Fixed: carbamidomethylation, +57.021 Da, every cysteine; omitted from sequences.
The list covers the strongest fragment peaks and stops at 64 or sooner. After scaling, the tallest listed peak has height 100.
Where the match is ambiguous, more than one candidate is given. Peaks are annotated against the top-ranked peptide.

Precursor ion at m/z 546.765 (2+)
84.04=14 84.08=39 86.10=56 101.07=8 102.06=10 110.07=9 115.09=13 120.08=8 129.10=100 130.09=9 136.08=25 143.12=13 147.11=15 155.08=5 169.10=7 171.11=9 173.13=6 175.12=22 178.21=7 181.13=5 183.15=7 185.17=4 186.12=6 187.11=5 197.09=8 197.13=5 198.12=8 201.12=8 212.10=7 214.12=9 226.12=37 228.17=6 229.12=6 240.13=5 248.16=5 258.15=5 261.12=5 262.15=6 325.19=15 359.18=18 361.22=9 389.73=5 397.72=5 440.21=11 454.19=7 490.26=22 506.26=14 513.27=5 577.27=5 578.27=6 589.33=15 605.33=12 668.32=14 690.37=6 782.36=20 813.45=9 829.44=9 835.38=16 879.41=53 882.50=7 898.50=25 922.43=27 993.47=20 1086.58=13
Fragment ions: 120.08: Imm-F; 175.12: y1; 186.12: a2; 197.09: b2-NH3; 214.12: b2; 359.18: y2-H2O; 440.21: y7²⁺; 506.26: y3-H2O; 668.32: y5; 782.36: y6; 879.41: y7; 993.47: y8
Best hit: VNPNGSFW(ox)R 0.99
PTMs: oxidation on W8; Calculated mass: 1091.5148 Da; Cleavages seen: 5 of 8; Neutral mass: 1091.515 Da; Order taken from the database: G5-W8

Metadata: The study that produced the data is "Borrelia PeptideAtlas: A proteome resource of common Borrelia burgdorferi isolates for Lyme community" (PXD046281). The biological source of the sample is Borreliella burgdorferi. Sample conditions: run type: fraction series; strain: B31-5A4; extract: total proteome, high pH reversed-phase fractionation; fraction: fraction 9.